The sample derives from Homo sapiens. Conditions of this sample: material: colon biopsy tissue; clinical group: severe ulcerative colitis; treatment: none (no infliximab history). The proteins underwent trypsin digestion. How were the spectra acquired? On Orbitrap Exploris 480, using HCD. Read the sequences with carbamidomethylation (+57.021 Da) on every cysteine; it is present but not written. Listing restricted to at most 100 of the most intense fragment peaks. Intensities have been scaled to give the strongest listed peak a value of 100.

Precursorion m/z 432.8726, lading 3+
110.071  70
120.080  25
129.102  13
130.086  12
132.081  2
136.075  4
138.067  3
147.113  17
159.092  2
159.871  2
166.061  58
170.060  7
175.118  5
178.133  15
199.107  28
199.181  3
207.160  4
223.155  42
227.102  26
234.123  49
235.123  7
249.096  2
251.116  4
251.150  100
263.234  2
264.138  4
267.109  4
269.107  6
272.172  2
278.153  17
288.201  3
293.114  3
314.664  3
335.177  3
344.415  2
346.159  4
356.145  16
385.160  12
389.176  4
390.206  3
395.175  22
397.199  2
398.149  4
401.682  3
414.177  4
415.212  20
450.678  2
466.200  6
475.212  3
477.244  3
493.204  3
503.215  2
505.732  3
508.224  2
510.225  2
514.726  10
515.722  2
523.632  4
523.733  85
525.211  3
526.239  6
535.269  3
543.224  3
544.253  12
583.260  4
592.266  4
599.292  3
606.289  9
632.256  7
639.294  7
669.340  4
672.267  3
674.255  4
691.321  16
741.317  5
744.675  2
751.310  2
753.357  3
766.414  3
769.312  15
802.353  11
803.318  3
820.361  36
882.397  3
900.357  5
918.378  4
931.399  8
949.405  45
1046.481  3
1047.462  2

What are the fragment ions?
* 110.071 = imm. H
* 120.080 = imm. F
* 129.102 = y1-H2O
* 130.086 = y1-NH3
* 147.113 = y1
* 199.107 = int PE-CO
* 223.155 = a2
* 227.102 = int PE
* 249.096 = int EH-H2O
* 251.150 = b2
* 267.109 = int EH
* 269.107 = int HM
* 278.153 = y2
* 346.159 = y5^2+
* 356.145 = int PEE
* 395.175 = y9^3+
* 397.199 = y3-H2O
* 398.149 = int EHM
* 401.682 = y6-H2O^2+
* 414.177 = int FEH
* 415.212 = y3
* 466.200 = y7-H2O^2+
* 475.212 = y7^2+
* 477.244 = b4
* 493.204 = int HPEE
* 503.215 = int PEEF
* 510.225 = b8^2+
* 514.726 = y8-H2O^2+
* 523.733 = y8^2+
* 526.239 = y4-H2O
* 544.253 = y4
* 583.260 = y9-H2O^2+
* 592.266 = y9^2+
* 606.289 = b5
* 632.256 = int PEEFE
* 691.321 = y5
* 753.357 = b6
* 769.312 = int PEEFEH
* 802.353 = y6-H2O
* 820.361 = y6
* 882.397 = b7
* 931.399 = y7-H2O
* 949.405 = y7

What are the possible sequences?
{"LHPEEFEHMK": "99%"}